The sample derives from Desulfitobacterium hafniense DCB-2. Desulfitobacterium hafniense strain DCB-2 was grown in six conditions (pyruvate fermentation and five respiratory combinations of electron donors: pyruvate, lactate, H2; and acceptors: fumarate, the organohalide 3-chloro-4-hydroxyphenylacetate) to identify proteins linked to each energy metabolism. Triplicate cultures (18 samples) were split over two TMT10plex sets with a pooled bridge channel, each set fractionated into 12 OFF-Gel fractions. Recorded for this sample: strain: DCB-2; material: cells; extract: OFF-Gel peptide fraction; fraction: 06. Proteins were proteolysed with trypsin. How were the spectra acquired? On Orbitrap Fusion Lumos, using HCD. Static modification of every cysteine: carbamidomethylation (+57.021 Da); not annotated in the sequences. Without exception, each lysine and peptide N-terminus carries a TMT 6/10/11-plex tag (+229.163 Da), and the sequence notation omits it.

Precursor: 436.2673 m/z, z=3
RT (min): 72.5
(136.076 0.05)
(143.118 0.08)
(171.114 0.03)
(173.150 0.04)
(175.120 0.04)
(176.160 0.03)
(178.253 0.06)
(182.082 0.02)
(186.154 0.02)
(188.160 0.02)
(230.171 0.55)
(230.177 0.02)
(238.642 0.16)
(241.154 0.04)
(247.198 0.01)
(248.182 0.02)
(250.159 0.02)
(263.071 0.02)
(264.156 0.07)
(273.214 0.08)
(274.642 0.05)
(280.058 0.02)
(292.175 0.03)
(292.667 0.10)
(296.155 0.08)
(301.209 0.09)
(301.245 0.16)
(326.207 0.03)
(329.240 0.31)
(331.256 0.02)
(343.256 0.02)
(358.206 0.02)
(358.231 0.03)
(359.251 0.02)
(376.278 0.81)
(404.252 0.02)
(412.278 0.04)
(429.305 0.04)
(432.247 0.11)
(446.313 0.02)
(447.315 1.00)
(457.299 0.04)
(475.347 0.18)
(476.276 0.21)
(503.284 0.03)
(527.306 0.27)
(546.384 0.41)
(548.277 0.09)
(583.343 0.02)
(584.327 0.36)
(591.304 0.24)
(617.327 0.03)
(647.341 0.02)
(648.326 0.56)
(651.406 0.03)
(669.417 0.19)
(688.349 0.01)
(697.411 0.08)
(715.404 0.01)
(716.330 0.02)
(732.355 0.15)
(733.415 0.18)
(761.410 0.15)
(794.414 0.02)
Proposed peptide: VM[Oxidation]DGIVAK [near certain]
PTMs: oxidation on M2; Formula: C52[13C]8H105N11[15N]2O16S; Precursor error: +5.2 ppm; Share of listed intensity explained: 72%; Protein's organism: Desulfitobacterium hafniense; Neutral mass: 1305.780 Da
Assigned peaks: GI-CO internal (143.118), GI internal (171.114), whole tag (230.171), M[Oxidation]D internal (263.071), a1+ (301.245), b1+ (329.240), y1-NH3+ (359.251), y1+ (376.278), b2-CH4SO+ (412.278), y2-H2O+ (429.305), y2+ (447.315), b2+ (476.276), b3-CH4SO+ (527.306), y3+ (546.384), b4-CH4SO+ (584.327), b3+ (591.304), b4+ (648.326), b5-CH4SO+ (697.411), a5+ (733.415), b5+ (761.410)